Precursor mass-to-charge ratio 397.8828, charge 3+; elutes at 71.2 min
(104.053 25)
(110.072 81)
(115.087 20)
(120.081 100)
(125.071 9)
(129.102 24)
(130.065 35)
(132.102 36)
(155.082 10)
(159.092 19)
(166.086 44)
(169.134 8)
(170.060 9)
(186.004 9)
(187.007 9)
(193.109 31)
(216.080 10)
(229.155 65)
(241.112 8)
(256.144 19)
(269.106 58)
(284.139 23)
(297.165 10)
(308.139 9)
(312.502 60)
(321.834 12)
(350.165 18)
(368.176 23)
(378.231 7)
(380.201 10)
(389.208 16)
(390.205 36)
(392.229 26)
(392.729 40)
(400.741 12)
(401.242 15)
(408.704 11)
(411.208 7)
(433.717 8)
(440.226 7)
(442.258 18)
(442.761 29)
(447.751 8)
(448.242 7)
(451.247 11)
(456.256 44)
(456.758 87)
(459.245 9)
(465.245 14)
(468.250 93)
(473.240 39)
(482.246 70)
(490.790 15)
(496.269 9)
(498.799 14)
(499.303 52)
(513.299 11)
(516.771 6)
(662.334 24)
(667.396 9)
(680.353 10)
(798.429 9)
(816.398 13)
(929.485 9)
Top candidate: HMVKPSPWPL
Estimated confidence: 99%
From protein: Cytochrome c oxidase subunit 3 (MT-CO3, P00414) | Order taken from the database: H1-M2
Annotation:
(104.053 25) = M immonium
(110.072 81) = H immonium
(115.087 20) = ?
(120.081 100) = ?
(125.071 9) = ?
(129.102 24) = ?
(130.065 35) = ?
(132.102 36) = y1
(155.082 10) = ?
(159.092 19) = W immonium
(166.086 44) = ?
(169.134 8) = ?
(170.060 9) = ?
(186.004 9) = ?
(187.007 9) = ?
(193.109 31) = ?
(216.080 10) = ?
(229.155 65) = y2
(241.112 8) = a2
(256.144 19) = ?
(269.106 58) = b2
(284.139 23) = ?
(297.165 10) = b5²⁺
(308.139 9) = ?
(312.502 60) = ?
(321.834 12) = ?
(350.165 18) = b3-H2O
(368.176 23) = b3
(378.231 7) = ?
(380.201 10) = b7-H2O²⁺
(389.208 16) = b7²⁺
(390.205 36) = ?
(392.229 26) = ?
(392.729 40) = ?
(400.741 12) = ?
(401.242 15) = ?
(408.704 11) = ?
(411.208 7) = ?
(433.717 8) = ?
(440.226 7) = ?
(442.258 18) = ?
(442.761 29) = ?
(447.751 8) = ?
(448.242 7) = ?
(451.247 11) = ?
(456.256 44) = ?
(456.758 87) = ?
(459.245 9) = ?
(465.245 14) = ?
(468.250 93) = ?
(473.240 39) = b8-H2O²⁺
(482.246 70) = b8²⁺
(490.790 15) = ?
(496.269 9) = b4
(498.799 14) = ?
(499.303 52) = ?
(513.299 11) = ?
(516.771 6) = ?
(662.334 24) = ?
(667.396 9) = ?
(680.353 10) = b6
(798.429 9) = ?
(816.398 13) = ?
(929.485 9) = ?

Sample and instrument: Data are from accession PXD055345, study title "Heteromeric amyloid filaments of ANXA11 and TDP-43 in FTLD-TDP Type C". The sample derives from Homo sapiens. Sample conditions: material: prefrontal cortex, sarkosyl-insoluble filament extract; clinical group: FTLD-TDP type C; extract: sarkosyl-insoluble, chymotrypsin digest; fraction: 3. The sample was digested using chymotrypsin. Instrument: Q Exactive Plus (fragmentation by HCD).